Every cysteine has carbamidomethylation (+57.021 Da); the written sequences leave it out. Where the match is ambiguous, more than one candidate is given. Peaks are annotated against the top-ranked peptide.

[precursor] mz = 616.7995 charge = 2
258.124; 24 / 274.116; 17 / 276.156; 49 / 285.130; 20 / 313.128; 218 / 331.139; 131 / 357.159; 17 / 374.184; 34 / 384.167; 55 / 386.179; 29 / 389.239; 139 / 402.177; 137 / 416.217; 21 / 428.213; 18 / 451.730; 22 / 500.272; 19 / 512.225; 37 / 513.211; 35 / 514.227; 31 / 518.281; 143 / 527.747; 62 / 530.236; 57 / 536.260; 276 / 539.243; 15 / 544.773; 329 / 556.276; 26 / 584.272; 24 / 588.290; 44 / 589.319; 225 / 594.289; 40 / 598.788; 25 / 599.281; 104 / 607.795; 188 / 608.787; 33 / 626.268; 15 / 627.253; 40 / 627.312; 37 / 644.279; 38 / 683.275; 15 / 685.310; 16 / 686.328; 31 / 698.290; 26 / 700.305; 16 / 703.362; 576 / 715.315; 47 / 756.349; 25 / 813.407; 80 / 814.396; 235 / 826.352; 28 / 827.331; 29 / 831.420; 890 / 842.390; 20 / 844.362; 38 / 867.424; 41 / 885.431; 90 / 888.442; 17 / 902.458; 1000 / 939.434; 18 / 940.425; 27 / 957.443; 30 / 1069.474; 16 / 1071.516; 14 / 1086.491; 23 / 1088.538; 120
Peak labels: 276.156 (y2 +EK) | 389.239 (y3 +I) | 518.281 (y4 +E) | 589.319 (y5 +A) | 703.362 (y6 +N) | 831.420 (y7 +Q) | 416.217 (y7^2+) | 902.458 (y8 +A) | 451.730 (y8^2+) | 1088.538 (y9 +W) | 544.773 (y9^2+) | 588.290 (y10^2+ +S) | 331.139 (b3 +GSW) | 402.177 (b4 +A) | 530.236 (b5 +Q) | 644.279 (b6 +N) | 715.315 (b7 +A) | 844.362 (b8 +E) | 957.443 (b9 +I) | 1086.491 (b10 +E) | 500.272 (y4-H2O) | 813.407 (y7-H2O) | 814.396 (y7-NH3) | 885.431 (y8-NH3) | 1071.516 (y9-NH3) | 536.260 (y9-NH3^2+) | 313.128 (b3-H2O) | 384.167 (b4-H2O) | 512.225 (b5-H2O) | 513.211 (b5-NH3) | 626.268 (b6-H2O) | 627.253 (b6-NH3) | 698.290 (b7-NH3) | 826.352 (b8-H2O) | 827.331 (b8-NH3) | 939.434 (b9-H2O) | 940.425 (b9-NH3) | 374.184 (a4) | 607.795 (parent-H2O^2+) | 258.124 (int WA) | 428.213 (int NAEI)
Peptide call: GSWAQNAEIEK
Probability correct: 99%
Formula: C53H81N15O19
Intensity explained: 89%
Bond coverage: 10 of 10
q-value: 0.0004
From protein: Peptidase A1 domain-containing protein (DAPK24_012890, A0AAV5QZT9)
Species: Pichia kluyveri

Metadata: Species listed for the study: Pichia kudriavzevii and Pichia kluyveri. Recorded for this sample: material: cells from culture; treatment: mono-culture. Digestion of the proteins employed trypsin. The mass spectrometer was timsTOF Pro.